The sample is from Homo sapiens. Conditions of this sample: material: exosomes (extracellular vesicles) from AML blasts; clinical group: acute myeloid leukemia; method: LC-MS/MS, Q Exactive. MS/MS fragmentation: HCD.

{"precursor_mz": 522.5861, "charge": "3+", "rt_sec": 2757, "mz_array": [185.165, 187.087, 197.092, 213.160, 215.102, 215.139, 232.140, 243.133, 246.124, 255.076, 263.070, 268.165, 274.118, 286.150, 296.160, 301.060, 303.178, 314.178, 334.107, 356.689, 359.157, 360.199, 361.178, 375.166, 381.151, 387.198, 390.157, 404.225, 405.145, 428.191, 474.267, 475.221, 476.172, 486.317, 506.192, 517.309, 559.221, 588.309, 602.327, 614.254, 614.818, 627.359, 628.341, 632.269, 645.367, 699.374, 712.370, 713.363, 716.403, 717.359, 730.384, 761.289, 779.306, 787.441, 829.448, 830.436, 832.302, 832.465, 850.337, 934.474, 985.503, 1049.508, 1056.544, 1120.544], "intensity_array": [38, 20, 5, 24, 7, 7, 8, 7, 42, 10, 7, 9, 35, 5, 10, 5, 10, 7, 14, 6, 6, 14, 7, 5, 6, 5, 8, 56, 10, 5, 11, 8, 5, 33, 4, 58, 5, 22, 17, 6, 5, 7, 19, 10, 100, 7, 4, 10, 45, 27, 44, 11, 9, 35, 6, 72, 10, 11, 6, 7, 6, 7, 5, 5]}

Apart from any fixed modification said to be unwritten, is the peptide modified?
Yes. What should be reported: oxidation on M7.

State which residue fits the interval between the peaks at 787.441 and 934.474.
Gap of 147.033 observed, consistent with residue mass 147.035 for methionine (M) with oxidation.

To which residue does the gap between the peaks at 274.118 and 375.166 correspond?
The interval measures 101.048 and matches threonine (T), residue mass 101.048.

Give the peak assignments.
{"y2": 303.18, "y3": 404.23, "y4": 517.31, "y5": 645.37, "y6": 716.40, "y7": 787.44, "y8": 934.47, "y9": 1049.51, "y10": 1120.54, "b2": 274.12, "b3": 375.17, "b6": 632.27, "b7": 779.31, "b8": 850.34, "y2-NH3": 286.15, "y3-NH3": 387.20, "y5-H2O": 627.36, "y5-NH3": 628.34, "y5-H2O(2+)": 314.18, "y6-NH3": 699.37, "y9-CH4SO": 985.50, "y10-CH4SO": 1056.54, "b4-H2O": 428.19, "b6-H2O": 614.25, "b7-H2O": 761.29, "a2": 246.12, "int(IT)": 215.14, "int(DM(+15.99))": 263.07, "int(ADM(+15.99))": 334.11, "int(TAAD)": 359.16, "int(AADM(+15.99))": 405.15}

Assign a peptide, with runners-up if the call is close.
SWTAADM(+15.99)AAQITQR
Assignment confidence: almost certain, 99%

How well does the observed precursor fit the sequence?
The theoretical value, m/z 522.5841, yields a relative error of +3.9 ppm.

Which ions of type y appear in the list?
y2, y3, y4, y5, y6, y7, y8, y9 and y10.

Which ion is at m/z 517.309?
The peak at m/z 517.309 is the ion y4, which here means the last 4 residues (ITQR), charge 1+.